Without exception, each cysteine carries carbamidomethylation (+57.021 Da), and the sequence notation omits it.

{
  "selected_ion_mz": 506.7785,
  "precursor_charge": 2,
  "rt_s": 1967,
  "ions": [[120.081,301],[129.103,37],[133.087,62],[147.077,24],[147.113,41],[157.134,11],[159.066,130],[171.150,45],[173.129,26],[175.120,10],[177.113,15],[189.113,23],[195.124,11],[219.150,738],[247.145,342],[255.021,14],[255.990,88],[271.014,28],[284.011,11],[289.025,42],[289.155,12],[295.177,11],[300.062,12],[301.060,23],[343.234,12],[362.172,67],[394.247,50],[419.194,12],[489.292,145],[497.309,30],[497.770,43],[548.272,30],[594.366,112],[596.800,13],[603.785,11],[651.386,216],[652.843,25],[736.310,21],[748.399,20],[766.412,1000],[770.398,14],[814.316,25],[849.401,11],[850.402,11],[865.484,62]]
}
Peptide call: FVDGPPGPVK
Match confidence: secure, 99%
Could also be: -
Elemental formula: C48H73N11O13
Theoretical neutral mass: 1011.5389 Da
Explained intensity: 76%
From protein: Rac GTPase-activating protein 1 (RACGAP1, Q9H0H5)
Position in protein: 190-199
Precursor neutral mass: 1011.542 Da
Peaks accounted for:
147.113,y1
343.234,y3
497.309,y5
594.366,y6
651.386,y7
766.412,y8
865.484,y9
247.145,b2
362.172,b3
419.194,b4
129.103,y1-18
748.399,y8-18
219.150,a2
497.770,precursor-18^2
120.081,immonium F

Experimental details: The analysed material came from Homo sapiens. Fragmentation type: HCD.